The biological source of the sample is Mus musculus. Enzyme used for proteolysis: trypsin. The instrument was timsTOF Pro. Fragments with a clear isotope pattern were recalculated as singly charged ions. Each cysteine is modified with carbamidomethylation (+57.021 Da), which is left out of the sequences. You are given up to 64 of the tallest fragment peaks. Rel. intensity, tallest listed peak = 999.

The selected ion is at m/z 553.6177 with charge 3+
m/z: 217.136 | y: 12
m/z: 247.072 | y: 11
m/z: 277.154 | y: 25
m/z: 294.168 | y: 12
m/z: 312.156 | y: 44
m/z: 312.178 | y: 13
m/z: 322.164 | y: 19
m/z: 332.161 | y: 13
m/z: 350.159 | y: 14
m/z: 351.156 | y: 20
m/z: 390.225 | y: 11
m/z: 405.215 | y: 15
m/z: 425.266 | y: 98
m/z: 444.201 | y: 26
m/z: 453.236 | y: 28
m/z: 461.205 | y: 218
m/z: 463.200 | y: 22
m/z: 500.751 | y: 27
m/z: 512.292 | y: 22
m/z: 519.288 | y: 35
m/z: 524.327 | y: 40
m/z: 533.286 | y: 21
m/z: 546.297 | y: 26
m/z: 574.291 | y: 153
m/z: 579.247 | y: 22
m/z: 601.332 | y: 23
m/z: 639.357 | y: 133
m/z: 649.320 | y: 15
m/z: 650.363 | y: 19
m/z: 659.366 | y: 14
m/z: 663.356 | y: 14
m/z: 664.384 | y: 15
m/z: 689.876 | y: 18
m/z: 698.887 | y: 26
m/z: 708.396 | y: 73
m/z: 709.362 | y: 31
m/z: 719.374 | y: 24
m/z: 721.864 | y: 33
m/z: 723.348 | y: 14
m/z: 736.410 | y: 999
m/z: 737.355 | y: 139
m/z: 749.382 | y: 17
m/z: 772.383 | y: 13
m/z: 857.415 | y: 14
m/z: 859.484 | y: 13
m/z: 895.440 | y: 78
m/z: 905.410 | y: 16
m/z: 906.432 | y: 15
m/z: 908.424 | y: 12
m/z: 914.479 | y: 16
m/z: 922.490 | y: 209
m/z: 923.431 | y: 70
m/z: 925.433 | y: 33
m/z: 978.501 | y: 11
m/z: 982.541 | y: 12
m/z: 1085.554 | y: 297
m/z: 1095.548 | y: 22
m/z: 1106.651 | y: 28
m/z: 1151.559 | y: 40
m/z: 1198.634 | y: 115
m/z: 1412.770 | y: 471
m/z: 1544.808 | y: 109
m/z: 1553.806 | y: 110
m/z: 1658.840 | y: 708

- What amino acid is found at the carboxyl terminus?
  The residue is arginine (R).

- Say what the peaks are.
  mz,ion
312.178,y2
425.266,y3
524.327,y4
639.357,y5
736.410,y6
922.490,y7
1085.554,y8
1198.634,y9
1412.770,y10
247.072,b2
461.205,b3
574.291,b4
737.355,b5
923.431,b6
294.168,y2-H2O
453.236,y7-NH3 2+
546.297,a4
709.362,a5
895.440,a6
1658.840,p
277.154,IY internal
312.156,PDV internal

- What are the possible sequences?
  * DMK[hydroxyisobutyryl]IYWPDVIHR (90%)

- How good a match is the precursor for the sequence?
  Theory gives m/z 553.6168; the error is then +1.6 ppm.

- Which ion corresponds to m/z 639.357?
  m/z 639.357 = y5; the last 5 residues (DVIHR), charge 1+.